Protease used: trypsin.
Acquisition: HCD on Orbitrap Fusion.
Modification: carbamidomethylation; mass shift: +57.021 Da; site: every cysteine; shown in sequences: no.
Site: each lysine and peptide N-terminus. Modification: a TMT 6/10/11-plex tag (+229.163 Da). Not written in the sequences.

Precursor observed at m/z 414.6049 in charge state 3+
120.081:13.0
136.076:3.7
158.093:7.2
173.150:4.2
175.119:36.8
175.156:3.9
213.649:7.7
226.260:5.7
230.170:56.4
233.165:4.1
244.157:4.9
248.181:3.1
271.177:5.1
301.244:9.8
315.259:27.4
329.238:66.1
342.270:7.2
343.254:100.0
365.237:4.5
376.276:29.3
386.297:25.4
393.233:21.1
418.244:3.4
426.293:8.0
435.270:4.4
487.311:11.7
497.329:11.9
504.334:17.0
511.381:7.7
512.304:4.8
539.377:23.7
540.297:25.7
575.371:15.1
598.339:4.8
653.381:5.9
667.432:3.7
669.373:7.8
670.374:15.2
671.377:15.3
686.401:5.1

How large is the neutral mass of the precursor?
1240.793 Da, which is the difference m/z − 1.00728 multiplied by 3.

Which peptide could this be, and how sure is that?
{"VPAIQQK": "very likely, 95%"}

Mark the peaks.
376.276 [y1]; 504.334 [y2]; 329.238 [b1]; 426.293 [b2]; 497.329 [b3]; 487.311 [y2-NH3]; 244.157 [y2-NH3++]; 301.244 [a1]; 230.170 [intact tag]

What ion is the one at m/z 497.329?
The signal at m/z 497.329 is annotated b3: the first 3 residues (VPA), charge 1+.